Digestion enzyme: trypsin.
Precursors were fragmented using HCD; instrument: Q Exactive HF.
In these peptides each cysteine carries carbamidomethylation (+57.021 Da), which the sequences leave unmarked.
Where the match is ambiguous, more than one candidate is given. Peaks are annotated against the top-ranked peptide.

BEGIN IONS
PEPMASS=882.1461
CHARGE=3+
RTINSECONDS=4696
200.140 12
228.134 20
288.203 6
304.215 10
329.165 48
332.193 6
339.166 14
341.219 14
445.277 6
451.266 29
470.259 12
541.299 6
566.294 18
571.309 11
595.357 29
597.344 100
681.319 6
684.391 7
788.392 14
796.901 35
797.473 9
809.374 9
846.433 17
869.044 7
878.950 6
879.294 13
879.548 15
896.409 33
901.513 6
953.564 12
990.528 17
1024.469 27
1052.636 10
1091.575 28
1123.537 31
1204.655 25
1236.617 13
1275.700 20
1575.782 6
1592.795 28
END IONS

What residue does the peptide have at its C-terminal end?
Residue: arginine (R).

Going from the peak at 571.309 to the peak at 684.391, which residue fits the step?
The distance between the peaks is 113.082, which fits the residue mass of leucine or isoleucine (L/I), 113.084.

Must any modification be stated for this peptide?
Yes. The peptide carries the following: deamidation on N21.

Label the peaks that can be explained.
288.203 [y2], 451.266 [y3], 566.294 [y4], 681.319 [y5], 809.374 [y6], 896.409 [y7], 1024.469 [y8], 1123.537 [y9], 1236.617 [y10], 1592.795 [y14], 796.901 [y14^2+], 846.433 [y15^2+], 228.134 [b2], 341.219 [b3], 571.309 [b5], 684.391 [b6], 797.473 [b7], 953.564 [b9], 1052.636 [b10], 1575.782 [y14-NH3], 788.392 [y14-NH3^2+], 200.140 [a2], 470.259 [internal PGTTI]

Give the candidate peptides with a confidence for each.
NLLTEILGVVPGTTIVQSQDN(+0.98)YIR - near certain

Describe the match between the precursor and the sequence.
Expected m/z 882.1446; deviation +1.7 ppm.

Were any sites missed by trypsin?
No missed sites.